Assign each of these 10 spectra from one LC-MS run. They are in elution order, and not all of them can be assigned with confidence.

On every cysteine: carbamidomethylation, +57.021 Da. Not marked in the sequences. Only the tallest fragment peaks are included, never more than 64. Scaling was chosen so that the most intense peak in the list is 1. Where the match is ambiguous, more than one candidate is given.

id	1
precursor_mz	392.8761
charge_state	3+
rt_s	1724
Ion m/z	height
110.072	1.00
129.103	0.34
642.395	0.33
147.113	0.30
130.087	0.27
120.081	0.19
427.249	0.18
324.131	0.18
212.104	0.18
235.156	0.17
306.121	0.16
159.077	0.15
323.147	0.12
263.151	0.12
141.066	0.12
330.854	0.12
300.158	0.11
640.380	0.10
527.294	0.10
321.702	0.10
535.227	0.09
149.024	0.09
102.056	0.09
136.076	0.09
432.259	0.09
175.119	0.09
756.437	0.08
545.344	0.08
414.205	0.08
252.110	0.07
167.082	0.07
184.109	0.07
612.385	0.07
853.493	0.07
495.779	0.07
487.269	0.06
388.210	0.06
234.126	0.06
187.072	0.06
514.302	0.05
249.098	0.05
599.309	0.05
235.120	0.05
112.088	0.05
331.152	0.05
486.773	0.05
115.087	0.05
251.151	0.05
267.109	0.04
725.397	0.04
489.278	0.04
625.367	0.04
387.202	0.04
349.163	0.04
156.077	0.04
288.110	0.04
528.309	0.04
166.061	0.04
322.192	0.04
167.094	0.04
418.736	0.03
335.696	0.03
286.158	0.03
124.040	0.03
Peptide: GQ(deam)HPNPLREK
Probability correct: 99%
Competing matches: -
PTMs: deamidation on Q2
Explained peaks: y1 147.113 | y3 432.259 | y4 545.344 | y5 642.395 | y5(2+) 321.702 | y6 756.437 | y7 853.493 | y7(2+) 427.249 | y8(2+) 495.779 | y8(3+) 330.854 | b2 187.072 | b3 324.131 | b5 535.227 | y1-H2O 129.103 | y1-NH3 130.087 | y5-NH3 625.367 | y7-NH3(2+) 418.736 | y8-H2O(2+) 486.773 | y8-NH3(2+) 487.269 | b3-H2O 306.121 | a2 159.077 | parent-NH3(3+) 387.202 | int(PN-CO) 184.109 | int(PN) 212.104 | int(HP) 235.120 | int(Q(deam)H) 267.109 | int(HPN) 349.163 | immonium E 102.056 | immonium H 110.072 | immonium R-NH3 112.088

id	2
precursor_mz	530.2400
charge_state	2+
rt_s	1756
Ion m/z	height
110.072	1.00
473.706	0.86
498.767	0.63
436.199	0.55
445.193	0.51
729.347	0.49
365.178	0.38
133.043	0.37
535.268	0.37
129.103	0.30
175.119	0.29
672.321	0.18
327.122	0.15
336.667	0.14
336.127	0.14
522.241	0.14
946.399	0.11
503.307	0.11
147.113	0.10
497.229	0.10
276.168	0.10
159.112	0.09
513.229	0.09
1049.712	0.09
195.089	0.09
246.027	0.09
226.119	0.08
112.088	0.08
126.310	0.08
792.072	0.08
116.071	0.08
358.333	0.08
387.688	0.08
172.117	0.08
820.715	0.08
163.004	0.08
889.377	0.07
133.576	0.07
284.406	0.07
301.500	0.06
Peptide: LGCGHVCTR
Probability correct: 90%
Competing matches: -
PTMs: only the fixed ones
Explained peaks: y1 175.119 | y2 276.168 | y3 436.199 | y4 535.268 | y5 672.321 | y5(2+) 336.667 | y6 729.347 | y6(2+) 365.178 | y7 889.377 | y7(2+) 445.193 | y8 946.399 | y8(2+) 473.706 | int(GH) 195.089 | immonium H 110.072 | immonium R-NH3 112.088 | immonium C(cam) 133.043

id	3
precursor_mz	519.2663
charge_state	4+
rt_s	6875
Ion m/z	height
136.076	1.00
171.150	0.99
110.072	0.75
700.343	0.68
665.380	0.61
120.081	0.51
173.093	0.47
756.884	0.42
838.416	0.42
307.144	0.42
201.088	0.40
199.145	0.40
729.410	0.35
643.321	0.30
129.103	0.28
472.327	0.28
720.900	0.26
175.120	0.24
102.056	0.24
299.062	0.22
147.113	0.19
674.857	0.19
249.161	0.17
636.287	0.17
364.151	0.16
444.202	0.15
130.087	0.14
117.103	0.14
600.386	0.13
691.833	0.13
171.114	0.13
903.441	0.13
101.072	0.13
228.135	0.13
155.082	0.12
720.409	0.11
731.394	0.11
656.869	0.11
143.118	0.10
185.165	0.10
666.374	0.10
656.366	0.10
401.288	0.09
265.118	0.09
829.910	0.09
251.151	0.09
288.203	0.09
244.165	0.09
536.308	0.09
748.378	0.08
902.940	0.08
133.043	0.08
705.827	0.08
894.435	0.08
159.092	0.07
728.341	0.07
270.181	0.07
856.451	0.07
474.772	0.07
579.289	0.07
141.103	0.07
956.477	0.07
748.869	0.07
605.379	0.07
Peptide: VVAEYLNGAVREESIHCK
Probability correct: 99%
Competing matches: -
PTMs: only the fixed ones
Explained peaks: y1 147.113 | y2 307.144 | y3 444.202 | y9(2+) 579.289 | y11(2+) 643.321 | y12(2+) 700.343 | y13(2+) 756.884 | y14(2+) 838.416 | y15(2+) 902.940 | b2 199.145 | b3 270.181 | y1-H2O 129.103 | y1-NH3 130.087 | y12-NH3(2+) 691.833 | y13-NH3(2+) 748.378 | y14-NH3(2+) 829.910 | a2 171.150 | int(VA-CO) 143.118 | int(VA) 171.114 | int(AE-CO) 173.093 | int(AE) 201.088 | int(LN) 228.135 | int(IH) 251.151 | int(AEY) 364.151 | immonium E 102.056 | immonium H 110.072 | immonium C(cam) 133.043 | immonium Y 136.076 | y15(2+) iso1 903.441

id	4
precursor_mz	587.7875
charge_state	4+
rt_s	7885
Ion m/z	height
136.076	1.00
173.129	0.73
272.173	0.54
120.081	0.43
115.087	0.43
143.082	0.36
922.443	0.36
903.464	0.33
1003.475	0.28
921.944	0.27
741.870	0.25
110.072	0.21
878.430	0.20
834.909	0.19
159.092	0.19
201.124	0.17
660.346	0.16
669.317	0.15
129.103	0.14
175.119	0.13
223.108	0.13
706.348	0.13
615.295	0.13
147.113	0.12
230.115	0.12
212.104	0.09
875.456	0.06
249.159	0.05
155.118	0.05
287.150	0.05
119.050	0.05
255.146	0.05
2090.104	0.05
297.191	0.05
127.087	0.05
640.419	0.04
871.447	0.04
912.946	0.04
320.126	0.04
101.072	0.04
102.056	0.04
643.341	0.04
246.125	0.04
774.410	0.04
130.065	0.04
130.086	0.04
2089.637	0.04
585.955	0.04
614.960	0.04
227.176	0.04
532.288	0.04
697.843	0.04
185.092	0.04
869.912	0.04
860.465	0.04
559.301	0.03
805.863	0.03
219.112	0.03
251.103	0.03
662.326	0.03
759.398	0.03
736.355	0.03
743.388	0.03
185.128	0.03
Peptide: AASIYSSWAEEQRHLETGGQK
Probability correct: 90%
Competing matches: -
PTMs: none
Explained peaks: y1 147.113 | y12(2+) 706.348 | y13(2+) 741.870 | y14(2+) 834.909 | y15(2+) 878.430 | y15(3+) 585.955 | y16(2+) 921.944 | y16(3+) 614.960 | y17(2+) 1003.475 | y17(3+) 669.317 | b2 143.082 | b3 230.115 | y1-H2O 129.103 | y1-NH3 130.086 | y12-NH3(2+) 697.843 | y15-NH3(2+) 869.912 | y16-H2O(2+) 912.946 | b3-H2O 212.104 | a2 115.087 | int(SI-CO) 173.129 | int(SI) 201.124 | int(YS-CO) 223.108 | int(YS) 251.103 | immonium Q 101.072 | immonium E 102.056 | immonium H 110.072 | immonium Y 136.076 | immonium W 159.092 | y16(2+) iso1 922.443

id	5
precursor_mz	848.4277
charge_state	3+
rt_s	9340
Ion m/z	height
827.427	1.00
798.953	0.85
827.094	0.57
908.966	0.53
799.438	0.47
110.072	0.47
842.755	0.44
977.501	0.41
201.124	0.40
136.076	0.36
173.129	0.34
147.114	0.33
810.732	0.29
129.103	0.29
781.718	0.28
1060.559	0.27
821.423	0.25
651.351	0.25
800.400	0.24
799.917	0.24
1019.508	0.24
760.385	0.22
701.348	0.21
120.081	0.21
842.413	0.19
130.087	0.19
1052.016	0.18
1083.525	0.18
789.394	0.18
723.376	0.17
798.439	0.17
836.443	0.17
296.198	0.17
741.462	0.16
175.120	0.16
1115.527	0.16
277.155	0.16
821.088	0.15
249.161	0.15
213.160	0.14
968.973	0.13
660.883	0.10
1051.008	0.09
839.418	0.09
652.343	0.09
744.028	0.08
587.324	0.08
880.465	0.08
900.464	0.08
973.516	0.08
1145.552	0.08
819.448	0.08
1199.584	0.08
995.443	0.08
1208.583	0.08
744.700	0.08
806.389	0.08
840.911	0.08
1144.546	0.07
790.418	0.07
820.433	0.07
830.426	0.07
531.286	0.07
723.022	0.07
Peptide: ISIEM(ox)HGTLEDQLSHLRQYEK
Probability correct: 99%
Competing matches: -
PTMs: oxidation on M5
Explained peaks: y1 147.114 | y5 723.376 | y7 973.516 | y8 1060.559 | y9(2+) 587.324 | y10(2+) 651.351 | y14(2+) 880.465 | y15(2+) 908.966 | y16(2+) 977.501 | y17(2+) 1051.008 | y18(2+) 1115.527 | y18(3+) 744.028 | y19(3+) 781.718 | y20(3+) 810.732 | b2 201.124 | y1-H2O 129.103 | y1-NH3 130.087 | y6-NH3 819.448 | y13-NH3(2+) 821.423 | y15-NH3(2+) 900.464 | y16-NH3(2+) 968.973 | b3-H2O 296.198 | a2 173.129 | parent-CH4SO(3+) 827.094 | parent-H2O(3+) 842.413 | parent-NH3(3+) 842.755 | immonium H 110.072 | immonium Y 136.076 | parent-CH4SO(3+) iso1 827.427

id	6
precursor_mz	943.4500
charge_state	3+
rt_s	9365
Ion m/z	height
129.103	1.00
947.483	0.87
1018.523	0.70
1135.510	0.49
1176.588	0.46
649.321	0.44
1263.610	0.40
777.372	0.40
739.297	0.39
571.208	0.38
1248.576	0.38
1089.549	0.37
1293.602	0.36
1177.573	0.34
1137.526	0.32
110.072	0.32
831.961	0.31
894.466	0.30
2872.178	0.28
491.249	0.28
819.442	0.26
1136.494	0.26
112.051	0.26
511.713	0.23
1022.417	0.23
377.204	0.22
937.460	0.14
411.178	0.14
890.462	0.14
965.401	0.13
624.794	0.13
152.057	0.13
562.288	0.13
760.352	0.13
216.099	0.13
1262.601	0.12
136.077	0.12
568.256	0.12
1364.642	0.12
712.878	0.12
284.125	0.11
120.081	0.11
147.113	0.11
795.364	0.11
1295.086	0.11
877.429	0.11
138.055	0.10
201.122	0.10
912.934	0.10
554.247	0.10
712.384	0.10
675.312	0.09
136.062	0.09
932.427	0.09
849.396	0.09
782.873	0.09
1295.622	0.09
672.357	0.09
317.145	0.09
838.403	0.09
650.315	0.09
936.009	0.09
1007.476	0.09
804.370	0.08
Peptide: SWHCPAPEGLLTNTSSAAGLQSANTEK via the M+1 peak
Probability correct: 90%
Competing matches: -
PTMs: only the fixed ones
Explained peaks: y1 147.113 | y3 377.204 | y4 491.249 | y5 562.288 | y6 649.321 | y7 777.372 | y8 890.462 | y9 947.483 | y10 1018.523 | y11 1089.549 | y12 1176.588 | y13 1263.610 | y14 1364.642 | b3 411.178 | b4 571.208 | b6 739.297 | b8 965.401 | b9 1022.417 | b9(2+) 511.713 | b10 1135.510 | b10(2+) 568.256 | b11 1248.576 | b11(2+) 624.794 | b12(2+) 675.312 | b14(2+) 782.873 | y1-H2O 129.103 | y7-NH3 760.352 | y17-NH3(2+) 838.403 | y18-H2O(2+) 894.466 | b18-NH3(2+) 932.427 | int(TN) 216.099 | int(PEG) 284.125 | int(TNT) 317.145 | immonium H 110.072

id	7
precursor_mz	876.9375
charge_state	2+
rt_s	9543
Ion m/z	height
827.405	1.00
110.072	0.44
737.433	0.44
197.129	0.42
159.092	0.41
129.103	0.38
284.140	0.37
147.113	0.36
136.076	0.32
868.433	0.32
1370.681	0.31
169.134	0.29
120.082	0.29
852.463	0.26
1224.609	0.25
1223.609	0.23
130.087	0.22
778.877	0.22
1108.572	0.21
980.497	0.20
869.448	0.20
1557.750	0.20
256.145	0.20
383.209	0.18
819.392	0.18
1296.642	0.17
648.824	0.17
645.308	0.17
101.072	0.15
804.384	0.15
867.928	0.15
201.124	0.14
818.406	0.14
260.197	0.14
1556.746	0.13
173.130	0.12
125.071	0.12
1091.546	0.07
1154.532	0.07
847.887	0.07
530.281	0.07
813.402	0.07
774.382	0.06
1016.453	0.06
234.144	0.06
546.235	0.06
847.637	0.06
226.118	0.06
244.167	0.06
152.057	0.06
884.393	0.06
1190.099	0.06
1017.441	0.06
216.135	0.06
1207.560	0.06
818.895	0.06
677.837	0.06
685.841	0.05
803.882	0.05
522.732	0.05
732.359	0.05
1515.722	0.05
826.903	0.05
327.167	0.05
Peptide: VPWFDQQN(deam)GRTYLK
Probability correct: 99%
Competing matches: -
PTMs: deamidation on N8
Explained peaks: y1 147.113 | y2 260.197 | y6 737.433 | y7 852.463 | y9 1108.572 | y10 1223.609 | y11 1370.681 | y11(2+) 685.841 | y12 1556.746 | y12(2+) 778.877 | y13(2+) 827.405 | b2 197.129 | b3 383.209 | b4 530.281 | b5 645.308 | b8 1016.453 | b13(2+) 803.882 | y1-H2O 129.103 | y1-NH3 130.087 | y9-NH3 1091.546 | y13-H2O(2+) 818.406 | y13-NH3(2+) 818.895 | b7-NH3 884.393 | a2 169.134 | parent-H2O(2+) 867.928 | parent-NH3(2+) 868.433 | int(PW-CO) 256.145 | int(PW) 284.140 | int(PWFD) 546.235 | immonium Q 101.072 | immonium F 120.082 | immonium Y 136.076 | immonium W 159.092 | y10 iso1 1224.609 | y12 iso1 1557.750

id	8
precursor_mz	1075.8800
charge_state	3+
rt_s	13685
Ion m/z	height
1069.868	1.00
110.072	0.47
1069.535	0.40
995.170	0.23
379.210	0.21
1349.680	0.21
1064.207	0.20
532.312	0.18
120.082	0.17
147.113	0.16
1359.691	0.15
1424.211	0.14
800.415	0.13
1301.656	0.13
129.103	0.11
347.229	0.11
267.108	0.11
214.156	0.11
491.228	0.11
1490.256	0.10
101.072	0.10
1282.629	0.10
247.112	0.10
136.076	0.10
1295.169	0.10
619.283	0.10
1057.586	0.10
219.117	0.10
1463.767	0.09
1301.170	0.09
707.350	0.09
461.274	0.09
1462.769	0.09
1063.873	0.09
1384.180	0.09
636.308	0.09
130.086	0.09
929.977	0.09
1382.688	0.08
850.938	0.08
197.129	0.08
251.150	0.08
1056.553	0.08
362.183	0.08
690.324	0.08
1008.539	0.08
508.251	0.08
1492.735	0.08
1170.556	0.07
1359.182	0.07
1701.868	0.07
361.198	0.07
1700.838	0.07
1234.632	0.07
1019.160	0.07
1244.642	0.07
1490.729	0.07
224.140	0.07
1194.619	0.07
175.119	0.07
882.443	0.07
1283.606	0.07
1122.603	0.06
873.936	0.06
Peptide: QLHEQAMQFGQLLTHLDTTQQMIANSLK via the M+1 peak
Probability correct: 45%
Competing matches: QLHEQAMQ(deam)FGQLLTHLDTTQQMIANSLK - 25%; QLHEQAMQFGQ(deam)LLTHLDTTQQMIANSLK - 15%
Explained peaks for the leading candidate: y1 147.113 | y3 347.229 | y4 461.274 | y5 532.312 | y12 1349.680 | y13 1462.769 | y14(2+) 800.415 | y15(2+) 850.938 | y19(2+) 1056.553 | y23(2+) 1295.169 | y24(2+) 1359.182 | y26(3+) 995.170 | b3 379.210 | b4 508.251 | b5 636.308 | b6 707.350 | b10 1170.556 | b24(2+) 1382.688 | y1-H2O 129.103 | y1-NH3 130.086 | b2-H2O 224.140 | b3-H2O 361.198 | b3-NH3 362.183 | b4-NH3 491.228 | b5-NH3 619.283 | b6-NH3 690.324 | b16-NH3(2+) 929.977 | a1 101.072 | a2 214.156 | parent-H2O(3+) 1069.535 | parent-NH3(3+) 1069.868 | int(LH) 251.150 | int(HE) 267.108 | immonium H 110.072 | immonium F 120.082 | y24(2+) iso1 1359.691 | y13 iso1 1463.767

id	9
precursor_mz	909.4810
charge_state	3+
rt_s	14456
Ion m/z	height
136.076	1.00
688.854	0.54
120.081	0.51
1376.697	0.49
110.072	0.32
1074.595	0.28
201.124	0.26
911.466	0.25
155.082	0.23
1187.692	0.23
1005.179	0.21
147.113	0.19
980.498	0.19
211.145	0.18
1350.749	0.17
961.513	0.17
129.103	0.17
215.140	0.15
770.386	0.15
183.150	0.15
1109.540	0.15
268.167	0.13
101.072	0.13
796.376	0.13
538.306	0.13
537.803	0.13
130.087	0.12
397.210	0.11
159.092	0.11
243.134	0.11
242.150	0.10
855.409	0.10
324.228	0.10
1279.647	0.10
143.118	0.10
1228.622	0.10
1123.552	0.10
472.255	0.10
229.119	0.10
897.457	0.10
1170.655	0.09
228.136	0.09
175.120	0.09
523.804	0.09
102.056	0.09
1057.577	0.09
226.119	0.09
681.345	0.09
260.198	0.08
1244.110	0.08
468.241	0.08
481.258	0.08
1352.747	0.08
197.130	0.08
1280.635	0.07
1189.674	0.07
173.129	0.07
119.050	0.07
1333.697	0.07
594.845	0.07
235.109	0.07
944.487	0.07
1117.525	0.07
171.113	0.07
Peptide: QVEHPLLSGLLYPGLQ(deam)ALDEEYLK
Probability correct: 99%
Competing matches: -
PTMs: deamidation on Q16
Explained peaks: y1 147.113 | y2 260.198 | y5 681.345 | y6 796.376 | y8 980.498 | y9 1109.540 | y11 1279.647 | y12 1376.697 | y12(2+) 688.854 | y13(2+) 770.386 | b2 228.136 | b9 961.513 | b9(2+) 481.258 | b10 1074.595 | b10(2+) 537.803 | b11 1187.692 | b12 1350.749 | y1-H2O 129.103 | y1-NH3 130.087 | b9-NH3 944.487 | b9-H2O(2+) 472.255 | b10-NH3 1057.577 | b11-NH3 1170.655 | a1 101.072 | int(GL-CO) 143.118 | int(PG) 155.082 | int(GL) 171.113 | int(LS-CO) 173.129 | int(PL-CO) 183.150 | int(LS) 201.124 | int(PL) 211.145 | int(LQ(deam)-CO) 215.140 | int(VE) 229.119 | int(LQ(deam)) 243.134 | int(PGL) 268.167 | int(PLL) 324.228 | int(PGLQ(deam)) 397.210 | immonium E 102.056 | immonium H 110.072 | immonium Y 136.076 | b10(2+) iso1 538.306

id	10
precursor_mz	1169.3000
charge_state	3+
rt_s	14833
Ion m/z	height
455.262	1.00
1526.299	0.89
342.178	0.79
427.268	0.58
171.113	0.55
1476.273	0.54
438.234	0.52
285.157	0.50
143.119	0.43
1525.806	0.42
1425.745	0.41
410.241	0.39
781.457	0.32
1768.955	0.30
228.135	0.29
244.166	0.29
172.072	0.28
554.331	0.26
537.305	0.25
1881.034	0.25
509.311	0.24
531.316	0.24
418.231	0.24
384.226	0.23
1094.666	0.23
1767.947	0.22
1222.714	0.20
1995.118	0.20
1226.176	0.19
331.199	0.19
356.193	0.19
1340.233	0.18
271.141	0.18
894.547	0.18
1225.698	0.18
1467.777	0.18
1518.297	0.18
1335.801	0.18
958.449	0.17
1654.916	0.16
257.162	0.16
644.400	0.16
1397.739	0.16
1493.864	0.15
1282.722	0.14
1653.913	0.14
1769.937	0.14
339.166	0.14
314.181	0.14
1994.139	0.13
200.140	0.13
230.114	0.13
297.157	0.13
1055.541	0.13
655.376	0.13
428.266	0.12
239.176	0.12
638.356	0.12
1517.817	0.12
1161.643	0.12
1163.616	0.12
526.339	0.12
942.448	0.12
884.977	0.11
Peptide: AVGNIVTGDDIQTQVILNCSALQSLLHLLSSPK via the M+1 peak
Probability correct: 90%
Competing matches: -
PTMs: only the fixed ones
Explained peaks: y2 244.166 | y3 331.199 | y4 418.231 | y5 531.316 | y6 644.400 | y7 781.457 | y8 894.547 | y10 1094.666 | y11 1222.714 | y12 1335.801 | y14 1493.864 | y15 1653.913 | y16 1767.947 | y17 1881.034 | y18 1994.139 | y21(2+) 1161.643 | y22(2+) 1225.698 | y26(2+) 1425.745 | y27(2+) 1476.273 | y28(2+) 1525.806 | b2 171.113 | b3 228.135 | b4 342.178 | b5 455.262 | b6 554.331 | b7 655.376 | b10 942.448 | b11 1055.541 | y27-NH3(2+) 1467.777 | b5-NH3 438.234 | b6-NH3 537.305 | b7-NH3 638.356 | a2 143.119 | a3 200.140 | a4 314.181 | a5 427.268 | a6 526.339 | int(GN) 172.072 | int(QT) 230.114 | int(VGN) 271.141 | int(GNI) 285.157 | int(VGNI) 384.226 | y28(2+) iso1 1526.299 | y15 iso1 1654.916 | y16 iso1 1768.955

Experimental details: This sample is of Homo sapiens origin. Experimental condition: material: cells; extract: HLA class I bound peptides (immunoprecipitation); fraction: SCX fraction 3. Fragmentation was done with HCD.